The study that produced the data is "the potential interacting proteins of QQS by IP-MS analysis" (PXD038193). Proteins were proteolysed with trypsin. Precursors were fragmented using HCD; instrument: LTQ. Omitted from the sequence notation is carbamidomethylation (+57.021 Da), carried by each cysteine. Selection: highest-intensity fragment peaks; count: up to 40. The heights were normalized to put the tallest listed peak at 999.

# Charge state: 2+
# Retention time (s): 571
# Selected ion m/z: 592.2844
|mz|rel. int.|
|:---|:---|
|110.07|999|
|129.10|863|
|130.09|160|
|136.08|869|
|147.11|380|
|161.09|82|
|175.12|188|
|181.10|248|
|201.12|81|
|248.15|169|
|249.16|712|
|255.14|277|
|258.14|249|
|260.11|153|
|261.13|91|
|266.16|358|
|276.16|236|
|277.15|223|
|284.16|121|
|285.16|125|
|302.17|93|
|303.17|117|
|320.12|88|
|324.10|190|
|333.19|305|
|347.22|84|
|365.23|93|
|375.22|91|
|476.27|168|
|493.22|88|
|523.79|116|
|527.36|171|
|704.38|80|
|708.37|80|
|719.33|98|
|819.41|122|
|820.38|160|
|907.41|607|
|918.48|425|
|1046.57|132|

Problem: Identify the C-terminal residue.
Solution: Arginine, R.

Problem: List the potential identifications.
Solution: YLSTQEEASR
Assignment confidence: very strong

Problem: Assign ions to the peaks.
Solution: 136.08 = Imm-Y, 175.12 = y1, 249.16 = a2, 277.15 = b2, 284.16 = int(LST-H2O), 302.17 = int(LST), 333.19 = y3, 719.33 = y6, 820.38 = y7, 907.41 = y8

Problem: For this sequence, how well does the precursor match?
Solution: With a calculated m/z of 592.2831, the error comes to +2.2 ppm.